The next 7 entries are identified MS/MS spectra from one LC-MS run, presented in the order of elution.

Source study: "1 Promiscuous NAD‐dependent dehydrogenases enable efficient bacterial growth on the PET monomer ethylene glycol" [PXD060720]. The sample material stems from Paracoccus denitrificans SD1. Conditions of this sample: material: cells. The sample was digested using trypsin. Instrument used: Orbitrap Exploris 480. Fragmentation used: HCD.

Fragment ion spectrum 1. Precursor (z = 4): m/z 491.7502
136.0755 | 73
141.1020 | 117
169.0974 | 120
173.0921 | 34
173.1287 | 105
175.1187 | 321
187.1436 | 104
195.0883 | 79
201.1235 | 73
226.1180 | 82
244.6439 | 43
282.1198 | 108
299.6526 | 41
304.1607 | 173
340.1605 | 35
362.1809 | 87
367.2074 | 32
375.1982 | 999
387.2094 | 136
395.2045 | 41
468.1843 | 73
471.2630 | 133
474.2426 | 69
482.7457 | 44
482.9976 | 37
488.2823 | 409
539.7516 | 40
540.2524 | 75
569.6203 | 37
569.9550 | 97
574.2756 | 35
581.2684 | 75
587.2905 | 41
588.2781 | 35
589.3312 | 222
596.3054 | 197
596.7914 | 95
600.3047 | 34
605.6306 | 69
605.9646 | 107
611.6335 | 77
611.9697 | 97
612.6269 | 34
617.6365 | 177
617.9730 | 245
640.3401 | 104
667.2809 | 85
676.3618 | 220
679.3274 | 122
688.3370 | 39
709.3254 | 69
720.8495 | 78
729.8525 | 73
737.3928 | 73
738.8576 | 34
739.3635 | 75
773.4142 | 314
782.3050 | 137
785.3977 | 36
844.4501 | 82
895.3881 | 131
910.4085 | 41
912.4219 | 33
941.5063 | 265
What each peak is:
175.1187 → y1 +R
304.1607 → y2 +E
375.1982 → y3 +A
488.2823 → y4 +I
244.6439 → y4²⁺
589.3312 → y5 +T
676.3618 → y6 +S
773.4142 → y7 +P
387.2094 → y7²⁺
844.4501 → y8 +A
941.5063 → y9 +P
785.3977 → y15²⁺
569.6203 → y16³⁺ +H
617.6365 → y18³⁺ +SG
201.1235 → b2 +IS
395.2045 → b4 +GH
581.2684 → b6 +GE
709.3254 → b7 +Q
895.3881 → b9 +AD
688.3370 → b14²⁺
738.8576 → b15²⁺ +T
587.2905 → b12-H2O²⁺
679.3274 → b14-H2O²⁺
729.8525 → b15-H2O²⁺
173.1287 → a2
367.2074 → a4
141.1020 → internal-PA-CO
169.0974 → internal-PA
195.0883 → internal-GH
282.1198 → internal-SGH
617.9730 → y18³⁺+i
Best candidate: ISGHGEQADKPAPSTIAER - 99%
Molecular formula: C82H134N26O30 | Measured neutral mass: 1962.972 Da

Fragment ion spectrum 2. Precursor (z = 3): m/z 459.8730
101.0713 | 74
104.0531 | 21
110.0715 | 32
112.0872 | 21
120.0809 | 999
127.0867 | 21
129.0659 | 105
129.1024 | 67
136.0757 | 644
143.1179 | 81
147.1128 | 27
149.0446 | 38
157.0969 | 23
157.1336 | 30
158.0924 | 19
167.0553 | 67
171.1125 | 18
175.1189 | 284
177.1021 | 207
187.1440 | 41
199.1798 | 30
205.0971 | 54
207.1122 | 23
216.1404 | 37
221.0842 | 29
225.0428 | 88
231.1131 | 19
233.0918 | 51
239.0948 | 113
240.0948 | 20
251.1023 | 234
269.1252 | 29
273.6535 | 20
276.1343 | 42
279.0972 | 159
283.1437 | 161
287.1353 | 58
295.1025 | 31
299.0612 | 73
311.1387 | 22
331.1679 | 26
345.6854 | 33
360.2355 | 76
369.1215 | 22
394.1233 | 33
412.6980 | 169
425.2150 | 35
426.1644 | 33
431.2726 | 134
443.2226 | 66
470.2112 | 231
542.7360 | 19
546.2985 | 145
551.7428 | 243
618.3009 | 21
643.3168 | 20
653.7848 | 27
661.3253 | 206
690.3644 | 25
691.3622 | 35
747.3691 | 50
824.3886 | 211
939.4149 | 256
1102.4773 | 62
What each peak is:
175.1189 → y1 +R
360.2355 → y3 +GK
431.2726 → y4 +A
216.1404 → y4²⁺
546.2985 → y5 +D
273.6535 → y5²⁺
661.3253 → y6 +D
331.1679 → y6²⁺
824.3886 → y7 +Y
412.6980 → y7²⁺
939.4149 → y8 +D
470.2112 → y8²⁺
1102.4773 → y9 +Y
551.7428 → y9²⁺
653.7848 → y11²⁺ +GF
129.0659 → b2 +AG
276.1343 → b3 +F
158.0924 → y1-NH3
643.3168 → y6-H2O
542.7360 → y9-H2O²⁺
101.0713 → a2
177.1021 → internal-GF-CO
205.0971 → internal-GF
251.1023 → internal-YD-CO
279.0972 → internal-YD
283.1437 → internal-FY-CO
311.1387 → internal-FY
394.1233 → internal-DYD
426.1644 → internal-FYD
112.0872 → Imm-R-NH3
120.0809 → Imm-F
136.0757 → Imm-Y
Best candidate: AGFYDYDDAGKR - 99%
Molecular formula: C61H84N16O21 | Measured neutral mass: 1376.597 Da

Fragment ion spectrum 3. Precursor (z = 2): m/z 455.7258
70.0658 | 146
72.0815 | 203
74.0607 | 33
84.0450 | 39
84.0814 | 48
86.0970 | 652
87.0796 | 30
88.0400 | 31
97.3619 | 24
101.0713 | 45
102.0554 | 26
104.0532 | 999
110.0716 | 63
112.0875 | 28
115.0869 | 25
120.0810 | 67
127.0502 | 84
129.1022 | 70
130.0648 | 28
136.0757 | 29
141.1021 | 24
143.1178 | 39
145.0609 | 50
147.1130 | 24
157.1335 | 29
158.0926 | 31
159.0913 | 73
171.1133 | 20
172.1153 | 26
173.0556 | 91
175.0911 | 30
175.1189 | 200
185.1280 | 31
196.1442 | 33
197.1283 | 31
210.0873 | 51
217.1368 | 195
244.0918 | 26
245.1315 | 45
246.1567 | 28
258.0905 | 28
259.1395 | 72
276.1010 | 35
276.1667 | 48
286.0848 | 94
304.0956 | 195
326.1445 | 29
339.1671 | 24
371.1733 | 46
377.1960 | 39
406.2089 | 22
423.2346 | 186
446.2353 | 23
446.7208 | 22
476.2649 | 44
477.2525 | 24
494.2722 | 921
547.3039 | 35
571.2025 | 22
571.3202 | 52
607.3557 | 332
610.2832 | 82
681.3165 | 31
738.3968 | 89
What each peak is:
175.1189 → y1 +R
276.1667 → y2 +T
423.2346 → y3 +F
494.2722 → y4 +A
607.3557 → y5 +I
738.3968 → y6 +M
173.0556 → b2 +GD
304.0956 → b3 +M
158.0926 → y1-NH3
259.1395 → y2-NH3
406.2089 → y3-NH3
476.2649 → y4-H2O
286.0848 → b3-H2O
145.0609 → a2
276.1010 → a3
446.7208 → prec-H2O²⁺
157.1335 → internal-IA-CO
185.1280 → internal-IA
217.1368 → internal-MI-CO
245.1315 → internal-MI
74.0607 → Imm-T
86.0970 → Imm-L/I
88.0400 → Imm-D
104.0532 → Imm-M
112.0875 → Imm-R-NH3
120.0810 → Imm-F
Best candidate: GDMIAFTR - 99%
Molecular formula: C39H63N11O12S | Measured neutral mass: 909.437 Da

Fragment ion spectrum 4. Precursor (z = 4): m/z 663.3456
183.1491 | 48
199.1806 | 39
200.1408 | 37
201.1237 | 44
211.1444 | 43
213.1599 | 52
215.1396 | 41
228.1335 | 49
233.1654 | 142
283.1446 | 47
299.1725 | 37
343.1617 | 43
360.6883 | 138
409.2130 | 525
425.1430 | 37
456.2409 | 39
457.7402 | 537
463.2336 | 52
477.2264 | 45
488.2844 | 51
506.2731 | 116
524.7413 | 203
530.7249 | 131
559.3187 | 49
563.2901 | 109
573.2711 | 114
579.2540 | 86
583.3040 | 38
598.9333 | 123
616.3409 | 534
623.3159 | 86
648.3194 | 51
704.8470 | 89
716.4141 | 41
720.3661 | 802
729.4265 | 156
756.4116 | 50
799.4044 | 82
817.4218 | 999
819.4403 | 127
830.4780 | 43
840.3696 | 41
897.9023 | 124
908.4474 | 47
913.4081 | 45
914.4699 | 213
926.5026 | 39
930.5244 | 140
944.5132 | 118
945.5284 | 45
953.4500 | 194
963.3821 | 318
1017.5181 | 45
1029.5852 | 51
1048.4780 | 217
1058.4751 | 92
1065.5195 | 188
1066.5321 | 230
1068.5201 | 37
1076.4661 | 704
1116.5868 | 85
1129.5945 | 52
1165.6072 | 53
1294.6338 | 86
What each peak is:
488.2844 → y5
559.3187 → y6 +A
616.3409 → y7 +G
729.4265 → y8 +L
830.4780 → y9 +T
944.5132 → y11 +GG
1129.5945 → y14 +GGA
840.3696 → b8
953.4500 → b9 +I
477.2264 → b9²⁺
1066.5321 → b10 +I
1165.6072 → b11 +V
583.3040 → b11²⁺
1294.6338 → b12 +E
704.8470 → b13²⁺ +N
200.1408 → y2-H2O
201.1237 → y2-NH3
926.5026 → y11-H2O
228.1335 → internal-IGG
299.1725 → internal-IGGA
343.1617 → internal-VEN
Best candidate: MSADLGHQIIVENIGGAGGTLGAGNVAK - 90%
Molecular formula: C112H188N34O38S | Measured neutral mass: 2649.353 Da
Another precursor seems to contribute: YFDLHGDDLPPPGLYDR, charge 3, m/z 663.98; its peaks: y5 623.3159, y6 720.3661, y7 817.4218, y8 914.4699, b8 963.3821, b9 1076.4661

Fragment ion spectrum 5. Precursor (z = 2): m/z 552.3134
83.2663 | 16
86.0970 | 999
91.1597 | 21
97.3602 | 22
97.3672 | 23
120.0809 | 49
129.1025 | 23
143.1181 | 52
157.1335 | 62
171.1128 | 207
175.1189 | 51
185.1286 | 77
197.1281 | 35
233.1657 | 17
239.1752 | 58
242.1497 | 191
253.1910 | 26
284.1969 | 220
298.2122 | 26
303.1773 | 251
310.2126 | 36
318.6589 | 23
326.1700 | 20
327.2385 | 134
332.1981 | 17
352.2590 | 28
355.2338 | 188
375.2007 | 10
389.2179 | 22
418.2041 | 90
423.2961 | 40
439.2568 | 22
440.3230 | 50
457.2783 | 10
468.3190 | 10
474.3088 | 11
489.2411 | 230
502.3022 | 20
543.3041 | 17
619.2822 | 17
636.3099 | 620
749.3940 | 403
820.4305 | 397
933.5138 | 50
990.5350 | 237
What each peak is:
175.1189 → y1 +R
303.1773 → y3 +AG
418.2041 → y4 +D
489.2411 → y5 +A
636.3099 → y6 +F
318.6589 → y6²⁺
749.3940 → y7 +L
375.2007 → y7²⁺
820.4305 → y8 +A
933.5138 → y9 +L
990.5350 → y10 +G
171.1128 → b2 +IG
284.1969 → b3 +L
355.2338 → b4 +A
468.3190 → b5 +L
619.2822 → y6-NH3
143.1181 → a2
327.2385 → a4
440.3230 → a5
543.3041 → prec-H2O²⁺
157.1335 → internal-LA-CO
185.1286 → internal-LA
242.1497 → internal-GLA
298.2122 → internal-LAL
332.1981 → internal-ALF
86.0970 → Imm-L/I
120.0809 → Imm-F
Best candidate: IGLALFADAGR - 99%
Molecular formula: C50H82N14O14 | Measured neutral mass: 1102.612 Da

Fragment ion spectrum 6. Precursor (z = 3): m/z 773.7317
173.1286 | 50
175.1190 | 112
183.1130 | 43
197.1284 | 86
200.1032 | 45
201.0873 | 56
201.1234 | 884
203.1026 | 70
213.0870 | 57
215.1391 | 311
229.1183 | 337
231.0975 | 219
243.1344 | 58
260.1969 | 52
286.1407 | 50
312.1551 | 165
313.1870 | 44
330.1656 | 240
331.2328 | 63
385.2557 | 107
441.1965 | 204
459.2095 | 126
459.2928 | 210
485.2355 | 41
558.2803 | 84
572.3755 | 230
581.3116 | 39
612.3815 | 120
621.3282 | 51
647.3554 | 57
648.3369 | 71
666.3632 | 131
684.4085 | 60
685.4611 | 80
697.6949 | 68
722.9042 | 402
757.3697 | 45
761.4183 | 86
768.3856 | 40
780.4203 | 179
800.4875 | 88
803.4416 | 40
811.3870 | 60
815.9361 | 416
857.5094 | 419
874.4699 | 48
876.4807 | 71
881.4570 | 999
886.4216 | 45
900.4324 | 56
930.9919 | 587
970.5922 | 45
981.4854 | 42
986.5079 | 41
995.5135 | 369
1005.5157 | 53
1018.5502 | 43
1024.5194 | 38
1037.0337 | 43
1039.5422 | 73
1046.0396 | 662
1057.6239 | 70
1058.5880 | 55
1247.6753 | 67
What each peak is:
175.1190 → y1 +R
385.2557 → y3 +PL
1005.5157 → y9
581.3116 → y10²⁺ +R
666.3632 → y12²⁺ +GL
722.9042 → y13²⁺ +L
780.4203 → y14²⁺ +D
815.9361 → y15²⁺ +A
881.4570 → y16²⁺ +M
930.9919 → y17²⁺ +V
995.5135 → y18²⁺ +E
1046.0396 → y19²⁺ +T
697.6949 → y19³⁺
229.1183 → b2 +DI
330.1656 → b3 +T
459.2095 → b4 +E
558.2803 → b5 +V
986.5079 → y18-H2O²⁺
1037.0337 → y19-H2O²⁺
312.1551 → b3-H2O
441.1965 → b4-H2O
201.1234 → a2
197.1284 → internal-IT-H2O
201.0873 → internal-AE
203.1026 → internal-TE-CO
213.0870 → internal-TE-H2O
215.1391 → internal-IT
231.0975 → internal-TE
286.1407 → internal-DLG
Best candidate: DITEVMADLGLREPGHAEPLR - 99%
Molecular formula: C99H163N29O33S | Measured neutral mass: 2318.173 Da

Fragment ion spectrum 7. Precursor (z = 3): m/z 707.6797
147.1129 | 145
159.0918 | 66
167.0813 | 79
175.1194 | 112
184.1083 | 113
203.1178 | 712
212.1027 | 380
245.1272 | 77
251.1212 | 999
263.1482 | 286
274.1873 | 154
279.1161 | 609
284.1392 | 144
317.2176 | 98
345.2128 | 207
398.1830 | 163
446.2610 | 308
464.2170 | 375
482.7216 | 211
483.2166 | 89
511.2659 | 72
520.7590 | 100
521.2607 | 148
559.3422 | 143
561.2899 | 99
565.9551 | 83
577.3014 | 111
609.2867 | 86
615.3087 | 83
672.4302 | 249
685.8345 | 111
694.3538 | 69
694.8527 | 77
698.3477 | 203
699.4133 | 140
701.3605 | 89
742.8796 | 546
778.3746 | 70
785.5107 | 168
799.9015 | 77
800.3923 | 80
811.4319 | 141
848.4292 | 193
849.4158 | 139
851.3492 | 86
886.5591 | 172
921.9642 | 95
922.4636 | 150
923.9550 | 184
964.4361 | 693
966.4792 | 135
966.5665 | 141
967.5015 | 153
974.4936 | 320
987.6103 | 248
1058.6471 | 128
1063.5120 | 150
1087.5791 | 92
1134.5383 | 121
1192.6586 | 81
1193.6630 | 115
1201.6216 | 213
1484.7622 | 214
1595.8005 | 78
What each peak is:
147.1129 → y1 +K
345.2128 → y3 +PT
446.2610 → y4 +T
561.2899 → y5 +D
698.3477 → y6 +H
811.4319 → y7 +L
974.4936 → y8 +Y
1087.5791 → y9 +I
1201.6216 → y10 +N
694.3538 → y11²⁺ +W
1484.7622 → y12 +P
742.8796 → y12²⁺
799.9015 → y13²⁺ +N
848.4292 → y14²⁺ +P
565.9551 → y14³⁺
921.9642 → y15²⁺ +F
279.1161 → b2 +FM
685.8345 → y11-NH3²⁺
251.1212 → a2
184.1083 → internal-PN-CO
212.1027 → internal-PN
245.1272 → internal-FP
284.1392 → internal-PW
398.1830 → internal-NPW
511.2659 → internal-PWNI
159.0918 → Imm-W
694.8527 → y11²⁺+i
922.4636 → y15²⁺+i
Best candidate: FMFPNPWNIYLHDTPTK - 99%
Molecular formula: C102H141N23O25S | Measured neutral mass: 2120.017 Da